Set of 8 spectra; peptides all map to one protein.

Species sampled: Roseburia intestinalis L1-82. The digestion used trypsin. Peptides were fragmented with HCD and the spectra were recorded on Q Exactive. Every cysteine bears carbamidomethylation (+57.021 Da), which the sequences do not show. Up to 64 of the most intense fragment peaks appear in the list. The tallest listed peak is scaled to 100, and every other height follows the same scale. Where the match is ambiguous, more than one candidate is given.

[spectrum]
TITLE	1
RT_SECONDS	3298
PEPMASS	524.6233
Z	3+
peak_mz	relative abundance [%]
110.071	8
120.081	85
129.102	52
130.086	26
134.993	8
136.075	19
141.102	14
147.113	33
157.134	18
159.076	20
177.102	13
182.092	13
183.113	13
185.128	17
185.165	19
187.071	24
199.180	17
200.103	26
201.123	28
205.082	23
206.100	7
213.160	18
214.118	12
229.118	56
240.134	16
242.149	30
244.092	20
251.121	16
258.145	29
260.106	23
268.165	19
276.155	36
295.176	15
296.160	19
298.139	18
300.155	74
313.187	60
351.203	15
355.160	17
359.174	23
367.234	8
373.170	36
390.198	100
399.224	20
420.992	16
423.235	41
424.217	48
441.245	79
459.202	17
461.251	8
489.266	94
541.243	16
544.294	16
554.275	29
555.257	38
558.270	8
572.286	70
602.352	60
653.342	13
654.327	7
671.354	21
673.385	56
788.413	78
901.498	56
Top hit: QAIQMVLDALVNEK (confident)
Annotated peaks: [(129.10, "y(1)-H2O"), (130.09, "y(1)-NH3"), (147.11, "y(1)"), (157.13, "internal-AI-CO"), (159.08, "internal-DA-CO"), (182.09, "b(2)-H2O"), (185.13, "internal-AI"), (185.17, "internal-VL-CO"), (187.07, "internal-DA"), (200.10, "b(2)"), (201.12, "internal-LD-CO"), (213.16, "internal-VL"), (214.12, "internal-VN"), (229.12, "internal-LD"), (242.15, "internal-IQ"), (244.09, "internal-NE"), (258.15, "y(2)-H2O"), (260.11, "internal-QM"), (276.16, "y(2)"), (295.18, "b(3)-H2O"), (296.16, "b(3)-NH3"), (300.16, "internal-LDA"), (313.19, "b(3)"), (359.17, "internal-QMV"), (373.17, "y(3)-NH3"), (390.20, "y(3)"), (399.22, "internal-VLDA"), (423.24, "b(4)-H2O"), (424.22, "b(4)-NH3"), (441.25, "b(4)"), (489.27, "y(4)"), (544.29, "a(5)"), (554.28, "b(5)-H2O"), (555.26, "b(5)-NH3"), (572.29, "b(5)"), (602.35, "y(5)"), (653.34, "b(6)-H2O"), (654.33, "b(6)-NH3"), (671.35, "b(6)"), (673.39, "y(6)"), (788.41, "y(7)"), (901.50, "y(8)")]

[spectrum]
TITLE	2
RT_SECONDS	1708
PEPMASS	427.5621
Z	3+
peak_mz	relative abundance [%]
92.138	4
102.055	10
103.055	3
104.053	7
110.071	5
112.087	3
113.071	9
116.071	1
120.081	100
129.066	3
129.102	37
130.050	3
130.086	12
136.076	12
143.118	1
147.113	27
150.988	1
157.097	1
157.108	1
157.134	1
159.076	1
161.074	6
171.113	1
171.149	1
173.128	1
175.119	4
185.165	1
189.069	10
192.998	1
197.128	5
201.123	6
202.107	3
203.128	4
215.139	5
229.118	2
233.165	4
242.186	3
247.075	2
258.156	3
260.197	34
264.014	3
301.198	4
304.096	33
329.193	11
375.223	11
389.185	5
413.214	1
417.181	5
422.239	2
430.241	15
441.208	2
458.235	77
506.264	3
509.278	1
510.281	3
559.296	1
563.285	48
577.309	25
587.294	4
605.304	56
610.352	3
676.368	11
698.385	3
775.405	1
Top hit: RTAEFLGMDLK (confident)
Annotated peaks: [(102.06, "E immonium"), (104.05, "M immonium"), (112.09, "R-NH3 immonium"), (120.08, "F immonium"), (129.10, "y(1)-H2O"), (130.09, "y(1)-NH3"), (143.12, "internal-LG-CO"), (147.11, "y(1)"), (161.07, "internal-GM-CO"), (171.11, "internal-LG"), (189.07, "internal-GM"), (201.12, "internal-DL-CO"), (229.12, "internal-DL"), (242.19, "y(2)-H2O"), (247.08, "internal-MD"), (258.16, "b(2)"), (260.20, "y(2)"), (301.20, "a(3)"), (304.10, "internal-GMD"), (329.19, "b(3)"), (375.22, "y(3)"), (417.18, "internal-LGMD"), (430.24, "a(4)"), (441.21, "b(4)-NH3"), (458.24, "b(4)"), (506.26, "y(4)"), (563.29, "y(5)"), (577.31, "a(5)"), (587.29, "b(5)-H2O"), (605.30, "b(5)"), (676.37, "y(6)"), (775.41, "b(7)")]

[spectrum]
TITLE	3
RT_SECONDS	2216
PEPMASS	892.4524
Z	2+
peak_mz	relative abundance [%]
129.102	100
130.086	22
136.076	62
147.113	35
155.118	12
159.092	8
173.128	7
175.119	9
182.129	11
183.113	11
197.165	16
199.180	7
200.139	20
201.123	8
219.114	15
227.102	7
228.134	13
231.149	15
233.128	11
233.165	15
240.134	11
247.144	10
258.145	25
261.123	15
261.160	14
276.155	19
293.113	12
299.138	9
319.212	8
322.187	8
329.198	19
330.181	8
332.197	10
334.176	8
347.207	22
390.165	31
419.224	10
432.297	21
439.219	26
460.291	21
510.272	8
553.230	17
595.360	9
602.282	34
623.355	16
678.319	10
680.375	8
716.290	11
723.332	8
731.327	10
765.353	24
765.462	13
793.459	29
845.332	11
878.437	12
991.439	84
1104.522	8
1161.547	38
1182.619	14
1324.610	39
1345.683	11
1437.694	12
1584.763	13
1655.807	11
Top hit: KAFLYGLPYEYYEK (confident)
Annotated peaks: [(129.10, "y(1)-H2O"), (130.09, "y(1)-NH3"), (136.08, "Y immonium"), (147.11, "y(1)"), (182.13, "b(2)-H2O"), (183.11, "b(2)-NH3"), (200.14, "b(2)"), (219.11, "internal-AF"), (233.13, "internal-PY-CO"), (233.17, "internal-FL-CO"), (258.15, "y(2)-H2O"), (261.12, "internal-PY"), (261.16, "internal-FL"), (276.16, "y(2)"), (293.11, "internal-YE"), (319.21, "a(3)"), (329.20, "b(3)-H2O"), (330.18, "b(3)-NH3"), (332.20, "internal-AFL"), (334.18, "internal-LYG"), (347.21, "b(3)"), (390.17, "internal-PYE"), (432.30, "a(4)"), (439.22, "y(3)"), (460.29, "b(4)"), (553.23, "internal-PYEY"), (595.36, "a(5)"), (602.28, "y(4)"), (623.36, "b(5)"), (680.38, "b(6)"), (716.29, "internal-PYEYY"), (731.33, "y(5)"), (765.46, "a(7)"), (793.46, "b(7)"), (845.33, "internal-PYEYYE"), (991.44, "y(7)"), (1104.52, "y(8)"), (1161.55, "y(9)"), (1182.62, "b(10)"), (1324.61, "y(10)"), (1345.68, "b(11)"), (1437.69, "y(11)"), (1584.76, "y(12)"), (1655.81, "y(13)")]

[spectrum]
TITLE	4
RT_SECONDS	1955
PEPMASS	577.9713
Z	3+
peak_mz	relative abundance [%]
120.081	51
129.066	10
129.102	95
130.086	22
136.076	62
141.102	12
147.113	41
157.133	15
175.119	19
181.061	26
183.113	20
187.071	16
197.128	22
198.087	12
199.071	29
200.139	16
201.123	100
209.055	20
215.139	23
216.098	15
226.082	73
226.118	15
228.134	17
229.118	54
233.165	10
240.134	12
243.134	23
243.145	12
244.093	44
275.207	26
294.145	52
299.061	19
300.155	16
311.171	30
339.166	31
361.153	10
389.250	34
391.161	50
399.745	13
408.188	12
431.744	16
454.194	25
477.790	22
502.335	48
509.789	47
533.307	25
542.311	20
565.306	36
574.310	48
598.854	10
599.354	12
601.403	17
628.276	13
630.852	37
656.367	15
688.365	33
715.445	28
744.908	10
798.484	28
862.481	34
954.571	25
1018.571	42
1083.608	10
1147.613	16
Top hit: ENLDIEGVM[+15.9949]NVLNKK (confident)
Annotated peaks: [(129.10, "y(1)-H2O"), (130.09, "y(1)-NH3"), (147.11, "y(1)"), (187.07, "internal-EG"), (200.14, "internal-NL-CO"), (201.12, "internal-LD-CO"), (215.14, "internal-IE-CO"), (216.10, "a(2)"), (226.08, "b(2)-H2O"), (228.13, "internal-NL"), (229.12, "internal-LD"), (243.13, "internal-IE"), (243.15, "internal-NK"), (244.09, "b(2)"), (275.21, "y(2)"), (300.16, "internal-IEG"), (339.17, "b(3)-H2O"), (361.15, "internal-VM[+15.9949]N"), (389.25, "y(3)"), (399.75, "y(7)-CH4SO²⁺"), (431.74, "y(7)²⁺"), (454.19, "b(4)-H2O"), (477.79, "y(9)-CH4SO²⁺"), (502.34, "y(4)"), (509.79, "y(9)²⁺"), (542.31, "y(10)-CH4SO²⁺"), (565.31, "y(10)-H2O²⁺"), (574.31, "y(10)²⁺"), (598.85, "y(11)-CH4SO²⁺"), (599.35, "y(11)-CH4SO²⁺ M+1"), (601.40, "y(5)"), (630.85, "y(11)²⁺"), (656.37, "y(12)-CH4SO²⁺"), (688.37, "y(12)²⁺"), (715.45, "y(6)"), (744.91, "y(13)²⁺"), (798.48, "y(7)-CH4SO"), (862.48, "y(7)"), (954.57, "y(9)-CH4SO"), (1018.57, "y(9)"), (1083.61, "y(10)-CH4SO"), (1147.61, "y(10)")]

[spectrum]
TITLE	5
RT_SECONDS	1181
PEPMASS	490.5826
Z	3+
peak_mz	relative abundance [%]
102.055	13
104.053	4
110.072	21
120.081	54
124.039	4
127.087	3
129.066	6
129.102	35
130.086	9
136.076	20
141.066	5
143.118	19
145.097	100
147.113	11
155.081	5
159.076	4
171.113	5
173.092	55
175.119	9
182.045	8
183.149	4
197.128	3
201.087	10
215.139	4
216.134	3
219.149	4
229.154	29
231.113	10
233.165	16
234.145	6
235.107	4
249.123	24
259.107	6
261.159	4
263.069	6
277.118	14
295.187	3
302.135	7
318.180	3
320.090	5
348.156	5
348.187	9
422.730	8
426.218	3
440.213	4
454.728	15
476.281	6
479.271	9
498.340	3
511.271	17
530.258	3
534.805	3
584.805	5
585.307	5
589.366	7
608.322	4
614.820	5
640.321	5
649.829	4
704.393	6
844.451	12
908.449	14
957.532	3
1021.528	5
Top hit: TAEFLGM[+15.9949]DLKNSK (confident)
Annotated peaks: [(102.06, "E immonium"), (104.05, "M immonium"), (120.08, "F immonium"), (129.10, "y(1)-H2O"), (130.09, "y(1)-NH3"), (143.12, "internal-LG-CO"), (145.10, "a(2)"), (147.11, "y(1)"), (155.08, "b(2)-H2O"), (171.11, "internal-LG"), (173.09, "b(2)"), (201.09, "internal-AE"), (216.13, "y(2)-H2O"), (233.17, "internal-FL-CO"), (234.15, "y(2)"), (249.12, "internal-EF-CO"), (259.11, "internal-EF-H2O"), (261.16, "internal-FL"), (263.07, "internal-M[+15.9949]D"), (277.12, "internal-EF"), (295.19, "y(5)²⁺"), (302.14, "b(3)"), (318.18, "internal-FLG"), (320.09, "internal-GM[+15.9949]D"), (348.16, "internal-AEF"), (348.19, "y(3)"), (422.73, "y(8)-CH4SO²⁺"), (426.22, "y(7)²⁺"), (454.73, "y(8)²⁺"), (476.28, "y(4)"), (479.27, "y(9)-CH4SO²⁺"), (511.27, "y(9)²⁺"), (584.81, "y(10)²⁺"), (585.31, "y(10)²⁺ M+1"), (589.37, "y(5)"), (640.32, "y(11)-H2O²⁺"), (704.39, "y(6)"), (844.45, "y(8)-CH4SO"), (908.45, "y(8)"), (957.53, "y(9)-CH4SO"), (1021.53, "y(9)")]

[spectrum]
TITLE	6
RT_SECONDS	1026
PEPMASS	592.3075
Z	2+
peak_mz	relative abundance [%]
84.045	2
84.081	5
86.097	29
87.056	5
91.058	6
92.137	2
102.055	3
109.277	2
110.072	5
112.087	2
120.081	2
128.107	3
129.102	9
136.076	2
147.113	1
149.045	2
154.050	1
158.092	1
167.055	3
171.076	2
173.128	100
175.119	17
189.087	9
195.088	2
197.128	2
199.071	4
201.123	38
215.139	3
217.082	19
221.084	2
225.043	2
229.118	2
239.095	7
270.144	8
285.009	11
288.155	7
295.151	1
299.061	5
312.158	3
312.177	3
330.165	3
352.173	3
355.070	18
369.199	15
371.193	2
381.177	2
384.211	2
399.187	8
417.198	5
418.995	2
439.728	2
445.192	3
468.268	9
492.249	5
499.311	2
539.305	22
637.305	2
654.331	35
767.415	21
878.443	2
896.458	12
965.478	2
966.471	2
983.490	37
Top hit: SLSEIDAVGHR (confident)
Annotated peaks: [(84.05, "E-H2O immonium"), (86.10, "L/I immonium"), (102.06, "E immonium"), (110.07, "H immonium"), (112.09, "R-NH3 immonium"), (158.09, "y(1)-NH3"), (173.13, "a(2)"), (175.12, "y(1)"), (189.09, "internal-SE-CO"), (195.09, "internal-GH"), (199.07, "internal-SE-H2O"), (201.12, "b(2)"), (217.08, "internal-SE"), (229.12, "internal-ID"), (270.14, "b(3)-H2O"), (288.16, "b(3)"), (295.15, "y(2)-NH3"), (312.16, "internal-LSE-H2O"), (312.18, "y(2)"), (330.17, "internal-LSE"), (352.17, "y(3)-NH3"), (369.20, "y(3)"), (384.21, "y(7)²⁺"), (399.19, "b(4)-H2O"), (417.20, "b(4)"), (439.73, "y(8)-H2O²⁺"), (445.19, "internal-SEID"), (468.27, "y(4)"), (492.25, "y(9)²⁺"), (539.31, "y(5)"), (637.31, "y(6)-NH3"), (654.33, "y(6)"), (767.42, "y(7)"), (878.44, "y(8)-H2O"), (896.46, "y(8)"), (965.48, "y(9)-H2O"), (966.47, "y(9)-NH3"), (983.49, "y(9)")]

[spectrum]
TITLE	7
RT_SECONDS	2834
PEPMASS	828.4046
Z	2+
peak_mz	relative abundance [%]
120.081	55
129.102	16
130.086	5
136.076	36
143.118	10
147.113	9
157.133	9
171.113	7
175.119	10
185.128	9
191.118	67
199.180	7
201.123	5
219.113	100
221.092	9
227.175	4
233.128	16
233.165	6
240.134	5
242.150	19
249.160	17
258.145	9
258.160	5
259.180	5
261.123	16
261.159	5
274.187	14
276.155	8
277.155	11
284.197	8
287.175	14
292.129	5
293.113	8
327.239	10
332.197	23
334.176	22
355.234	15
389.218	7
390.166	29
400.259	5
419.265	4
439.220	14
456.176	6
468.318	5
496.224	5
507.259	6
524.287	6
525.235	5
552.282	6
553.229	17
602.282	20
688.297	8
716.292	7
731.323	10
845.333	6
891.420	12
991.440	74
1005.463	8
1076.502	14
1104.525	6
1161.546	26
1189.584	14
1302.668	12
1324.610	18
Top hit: AFLYGLPYEYYEK (confident)
Annotated peaks: [(120.08, "F immonium"), (129.10, "y(1)-H2O"), (130.09, "y(1)-NH3"), (136.08, "Y immonium"), (143.12, "internal-GL-CO"), (147.11, "y(1)"), (171.11, "internal-GL"), (191.12, "a(2)"), (219.11, "b(2)"), (221.09, "internal-YG"), (233.13, "internal-PY-CO"), (233.17, "internal-FL-CO"), (249.16, "internal-LY-CO"), (258.15, "y(2)-H2O"), (261.12, "internal-PY"), (261.16, "internal-FL"), (276.16, "y(2)"), (277.16, "internal-LY"), (293.11, "internal-YE"), (332.20, "b(3)"), (334.18, "internal-LYG"), (390.17, "internal-PYE"), (439.22, "y(3)"), (456.18, "internal-YEY"), (496.22, "y(7)²⁺"), (524.29, "a(5)"), (552.28, "b(5)"), (553.23, "internal-PYEY"), (602.28, "y(4)"), (716.29, "internal-PYEYY"), (731.32, "y(5)"), (845.33, "internal-PYEYYE"), (991.44, "y(7)"), (1104.53, "y(8)"), (1161.55, "y(9)"), (1324.61, "y(10)")]
Probably mixed in: AIGIIIANPEFEDVR (2+), giving y(1) 175.12, b(2) 185.13, b(3) 242.15, y(2) 274.19, b(4) 355.23, b(5) 468.32, y(7) 891.42, y(8) 1005.46, y(9) 1076.50, y(10) 1189.58, y(11) 1302.67

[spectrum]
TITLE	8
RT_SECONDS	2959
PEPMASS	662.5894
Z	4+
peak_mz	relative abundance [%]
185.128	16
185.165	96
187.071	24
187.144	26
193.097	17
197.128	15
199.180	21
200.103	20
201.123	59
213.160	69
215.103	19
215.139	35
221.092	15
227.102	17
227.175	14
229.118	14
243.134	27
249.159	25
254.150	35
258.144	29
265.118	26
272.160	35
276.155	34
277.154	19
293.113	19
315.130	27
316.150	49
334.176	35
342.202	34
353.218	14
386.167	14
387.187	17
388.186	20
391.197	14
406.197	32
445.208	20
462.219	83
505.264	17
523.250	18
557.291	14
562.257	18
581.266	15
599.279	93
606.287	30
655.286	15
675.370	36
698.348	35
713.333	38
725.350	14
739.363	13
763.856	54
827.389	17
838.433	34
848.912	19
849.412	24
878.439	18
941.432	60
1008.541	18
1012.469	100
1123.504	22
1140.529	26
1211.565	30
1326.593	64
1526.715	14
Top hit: VLEYLGYLGITVDAQANEVHGEEK (confident)
Annotated peaks: [(185.17, "a(2)"), (187.07, "internal-DA"), (187.14, "internal-IT-CO"), (193.10, "internal-GY-CO"), (197.13, "internal-IT-H2O"), (200.10, "internal-AQ"), (201.12, "internal-TV"), (213.16, "b(2)"), (215.10, "internal-VD"), (215.14, "internal-IT"), (221.09, "internal-GY"), (229.12, "internal-EV"), (243.13, "internal-LE"), (249.16, "internal-YL-CO"), (254.15, "internal-GIT-H2O"), (258.14, "y(2)-H2O"), (265.12, "internal-EY-CO"), (272.16, "internal-GIT"), (276.16, "y(2)"), (277.15, "internal-YL"), (293.11, "internal-EY"), (315.13, "internal-DAQ"), (316.15, "internal-TVD"), (334.18, "internal-YLG"), (342.20, "b(3)"), (386.17, "internal-DAQA"), (387.19, "y(3)-H2O"), (388.19, "internal-LEY-H2O"), (391.20, "internal-GYLG"), (406.20, "internal-LEY"), (462.22, "y(4)"), (505.26, "b(4)"), (562.26, "y(10)-NH3²⁺"), (581.27, "y(5)-H2O"), (599.28, "y(5)"), (606.29, "y(11)²⁺"), (655.29, "y(12)-NH3²⁺"), (675.37, "b(6)"), (698.35, "y(6)"), (713.33, "y(13)²⁺"), (763.86, "y(14)²⁺"), (827.39, "y(7)"), (838.43, "b(7)"), (848.91, "y(16)²⁺"), (849.41, "y(16)²⁺ M+1"), (941.43, "y(8)"), (1008.54, "b(9)"), (1012.47, "y(9)"), (1123.50, "y(10)-NH3"), (1140.53, "y(10)"), (1211.57, "y(11)"), (1326.59, "y(12)"), (1526.72, "y(14)")]

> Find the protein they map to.
Acetate kinase (ackA, C7GEX0).

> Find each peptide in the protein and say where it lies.
QAIQMVLDALVNEK (61-74), SLSEIDAVGHR (80-90), KAFLYGLPYEYYEK (157-170), AFLYGLPYEYYEK (158-170), RTAEFLGMDLK (189-199), TAEFLGMDLKNSK (190-202), ENLDIEGVMNVLNKK (256-270), VLEYLGYLGITVDAQANEVHGEEK (342-365).

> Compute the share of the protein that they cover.
23% of the sequence (92 out of 396 residues).